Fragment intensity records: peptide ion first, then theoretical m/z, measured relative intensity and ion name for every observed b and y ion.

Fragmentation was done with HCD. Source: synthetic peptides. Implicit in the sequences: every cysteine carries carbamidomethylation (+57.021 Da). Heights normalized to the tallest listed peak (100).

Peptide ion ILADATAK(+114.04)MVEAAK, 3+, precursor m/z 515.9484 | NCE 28
[
660.335   100 y12^2
227.175   50 b2
716.877   47 y13^2
648.339   44 y6
567.303   27 y10^2
531.784   26 y9^2
517.298   25 y5
418.230   24 y4
890.476   24 y7
961.514   23 y8
624.816   22 y11^2
289.187   18 y3
147.113   16 y1
445.742   14 y7^2
481.260   14 y8^2
218.150   13 y2
1062.561   13 y9
1133.598   4 y10
298.213   3 b3
585.324   3 b6
656.361   3 b7
1248.625   3 y11
145.097   2 y3^2
413.239   2 b4
]

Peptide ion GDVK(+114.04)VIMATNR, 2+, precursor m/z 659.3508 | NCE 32
[
705.371   100 y6
804.440   99 y7
592.287   53 y5
461.247   23 y4
1046.578   21 y8
514.262   13 b4
523.792   12 y8^2
390.210   10 y3
613.330   10 b5
175.119   6 y1
573.327   5 y9^2
726.414   5 b6
272.124   4 b3
289.162   3 y2
515.273   2 b9^2
630.840   2 y10^2
857.455   2 b7
1145.646   1 y9
]

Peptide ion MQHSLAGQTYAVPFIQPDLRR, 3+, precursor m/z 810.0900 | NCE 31
[
1016.552   100 y18^2
916.494   74 y16^2
571.327   63 y9^2
973.036   60 y17^2
880.976   58 y15^2
1085.082   44 y19^2
397.165   40 b3
175.119   37 y1
1141.648   32 y9
444.304   21 y3
656.384   21 y5
222.656   20 y3^2
484.197   16 b4
788.436   14 y13^2
668.318   12 b6
260.106   11 b2
328.696   9 y5^2
597.281   9 b5
620.862   9 y10^2
737.912   6 y12^2
784.442   6 y6
1188.547   6 b11
1287.615   6 b12
449.267   5 y7^2
954.446   5 b9
522.801   4 y8^2
852.465   4 y14^2
853.398   4 b8
1240.716   4 y10
280.169   2 y4^2
477.727   2 b9^2
897.526   2 y7
]